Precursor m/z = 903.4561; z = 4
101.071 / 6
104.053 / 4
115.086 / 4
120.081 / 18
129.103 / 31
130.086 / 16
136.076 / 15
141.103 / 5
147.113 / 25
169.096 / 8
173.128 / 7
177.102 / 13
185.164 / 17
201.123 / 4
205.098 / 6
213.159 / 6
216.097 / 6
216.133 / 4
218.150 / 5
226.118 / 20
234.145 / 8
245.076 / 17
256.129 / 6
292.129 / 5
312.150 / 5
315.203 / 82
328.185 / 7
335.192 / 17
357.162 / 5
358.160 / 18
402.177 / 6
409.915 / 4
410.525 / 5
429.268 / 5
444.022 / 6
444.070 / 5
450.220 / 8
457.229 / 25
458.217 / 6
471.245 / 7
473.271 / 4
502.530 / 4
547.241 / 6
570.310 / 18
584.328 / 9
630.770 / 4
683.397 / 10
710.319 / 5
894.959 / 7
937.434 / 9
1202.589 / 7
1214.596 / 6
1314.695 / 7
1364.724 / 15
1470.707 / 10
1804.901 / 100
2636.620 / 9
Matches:
1. IVDEILLGEGM(+15.99)PQMTSMTVGQPGTYQYNLIPAK [outside chance, 30%]
2. IVDEILLGEGMPQM(+15.99)TSMTVGQPGTYQYNLIPAK [outside chance, 30%]
3. IVDEILLGEGMPQMTSM(+15.99)TVGQPGTYQYNLIPAK [outside chance, 25%]
Localization is not certain.
Precursor neutral mass: 3609.795 Da
Marked peaks, assuming the first: 315.203 -> y3, 129.103 -> y1-H2O, 147.113 -> y1, 457.229 -> b4, 570.310 -> b5, 358.160 -> internal DEI, 185.164 -> a2, 130.086 -> y1-NH3, 1364.724 -> y12, 136.076 -> imm(Y), 683.397 -> b6, 471.245 -> internal DEIL, 328.185 -> b3, 256.129 -> internal PGT, 101.071 -> imm(Q), 213.159 -> b2, 218.150 -> y2, 357.162 -> internal PQM, 104.053 -> imm(M), 201.123 -> y2-NH3

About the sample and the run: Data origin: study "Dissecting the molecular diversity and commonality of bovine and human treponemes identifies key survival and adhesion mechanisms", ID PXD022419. The peptides come from proteins digested with trypsin. Mass spectrometer used: Q Exactive.